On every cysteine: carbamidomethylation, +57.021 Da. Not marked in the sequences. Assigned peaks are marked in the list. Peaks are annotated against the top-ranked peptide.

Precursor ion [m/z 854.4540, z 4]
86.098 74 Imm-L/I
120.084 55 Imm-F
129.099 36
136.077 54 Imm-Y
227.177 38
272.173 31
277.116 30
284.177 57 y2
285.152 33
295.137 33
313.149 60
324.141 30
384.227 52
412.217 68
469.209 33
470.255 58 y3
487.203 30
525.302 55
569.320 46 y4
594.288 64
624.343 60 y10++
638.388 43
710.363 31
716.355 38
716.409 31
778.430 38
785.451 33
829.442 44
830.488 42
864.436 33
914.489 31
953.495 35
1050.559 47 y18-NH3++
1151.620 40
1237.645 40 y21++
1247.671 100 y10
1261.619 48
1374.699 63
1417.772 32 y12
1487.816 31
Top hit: GVPGSAVLLFEVELVSREDGLPTGYLFVWHK, 60%
Precursor neutral mass: 3413.787 Da

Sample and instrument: The sample was sourced from Homo sapiens. Deep one-shot shotgun proteome profiling of an adult human dermal fibroblast cell line using a two-meter monolithic silica C18 capillary column without prefractionation. Triplicate measurements were merged to build a customised protein database for a project on iPS cells. Protein cleavage by trypsin. Recorded on TripleTOF 5600.